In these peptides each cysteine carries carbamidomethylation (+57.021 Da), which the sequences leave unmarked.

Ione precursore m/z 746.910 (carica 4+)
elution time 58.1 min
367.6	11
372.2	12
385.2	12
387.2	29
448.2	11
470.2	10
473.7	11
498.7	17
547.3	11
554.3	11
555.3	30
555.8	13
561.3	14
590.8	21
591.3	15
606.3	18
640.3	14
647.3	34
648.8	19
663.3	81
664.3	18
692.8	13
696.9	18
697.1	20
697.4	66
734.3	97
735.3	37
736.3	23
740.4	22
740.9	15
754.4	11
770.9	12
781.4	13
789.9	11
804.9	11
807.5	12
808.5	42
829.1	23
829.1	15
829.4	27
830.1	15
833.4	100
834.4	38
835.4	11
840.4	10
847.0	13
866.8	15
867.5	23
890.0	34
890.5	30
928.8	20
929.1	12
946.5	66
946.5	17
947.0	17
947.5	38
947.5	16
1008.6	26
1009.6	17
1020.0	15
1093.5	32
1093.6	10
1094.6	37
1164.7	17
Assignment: SLWLTDIAHHHLAIAVLFIVAGHMYR (0.99)
PTMs: none | Calculated mass: 2983.6007 Da | Intensity explained: 44% | Source protein: Photosystem I P700 chlorophyll a apoprotein A2 (psaB, P19431) | Location: 267-292 | Observed mass: 2983.611 Da | Order not fixed by the main ion series: S1-W3, L4-I7, A8-L12, A13-I14, H23-R26
Identified fragments:
367.6  y6++
387.2  b3
473.7  y8++
547.3  y9++
606.3  y4
663.3  y5
664.3  y5 13C
734.3  y6
735.3  y6 13C
781.4  y14++
804.9  b14++
829.4  b7
833.4  y7
834.4  y7 13C
840.4  b15++
890.0  b16++
946.5  y8
947.0  b17++
1020.0  b18++
1093.5  y9

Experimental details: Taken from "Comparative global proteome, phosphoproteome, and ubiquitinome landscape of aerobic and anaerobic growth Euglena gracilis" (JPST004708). This one is from Euglena gracilis. The sample: strain: NIES-48; material: cells; treatment: aerobic; medium: nitrogen-free modified Cramer-Myers medium pH 3.5; extract: K-epsilon-GG ubiquitin remnant peptide enrichment; method: timsTOF HT, 60 min gradient, DDA. enzyme=trypsin. The fragment scans are low resolution (about ±0.5 m/z).